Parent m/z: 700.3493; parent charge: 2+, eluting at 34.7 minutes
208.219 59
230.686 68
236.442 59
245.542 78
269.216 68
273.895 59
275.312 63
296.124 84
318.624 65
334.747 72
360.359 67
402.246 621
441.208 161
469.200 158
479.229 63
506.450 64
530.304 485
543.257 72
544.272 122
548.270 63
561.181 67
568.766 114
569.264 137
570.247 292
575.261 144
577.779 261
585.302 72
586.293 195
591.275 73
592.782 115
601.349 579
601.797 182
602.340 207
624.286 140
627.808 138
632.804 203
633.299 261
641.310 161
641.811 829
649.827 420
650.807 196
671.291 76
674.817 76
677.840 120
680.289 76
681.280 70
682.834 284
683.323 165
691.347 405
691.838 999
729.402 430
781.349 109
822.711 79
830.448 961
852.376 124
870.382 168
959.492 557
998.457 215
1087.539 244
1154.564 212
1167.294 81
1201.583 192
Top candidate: TPNQETQAQRQV (99%)
PTMs: none
Calculated monoisotopic mass: 1398.6852 Da
Precursor mass error: -0.8 ppm
Share of listed intensity explained: 75%
Backbone bonds with an ion: 11 of 11
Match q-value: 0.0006
Residues whose order the peaks leave open: none
Annotated peaks:
mz,ion
691.84,precursor-NH3++
830.45,y7
641.81,b11++
402.25,y3
601.35,y5
959.49,y8
530.30,y4
729.40,y6
649.83,y11++
691.35,precursor-H2O++
570.25,b5
577.78,b10++
633.30,b11-NH3++
1087.54,y9
998.46,b9
1154.56,b10
632.80,b11-H2O++
1201.58,y10
870.38,b8
641.31,y11-NH3++
441.21,b4
469.20,internal-PNQE
569.26,b10-NH3++
852.38,b8-H2O
544.27,y9++
592.78,y10-NH3++
568.77,b10-H2O++
781.35,b7-H2O
296.12,b3-NH3
671.29,b6

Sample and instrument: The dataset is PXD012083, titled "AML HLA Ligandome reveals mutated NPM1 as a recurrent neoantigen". Organism: Homo sapiens. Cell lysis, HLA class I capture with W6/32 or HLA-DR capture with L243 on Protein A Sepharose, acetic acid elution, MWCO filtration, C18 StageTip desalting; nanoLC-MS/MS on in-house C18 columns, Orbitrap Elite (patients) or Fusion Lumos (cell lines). Sample details: material: peripheral blood mononuclear cells; clinical group: acute myeloid leukemia; extract: HLA-bound peptides (immunoprecipitation). The samples were not digested with a protease. Fragmentation method: CID.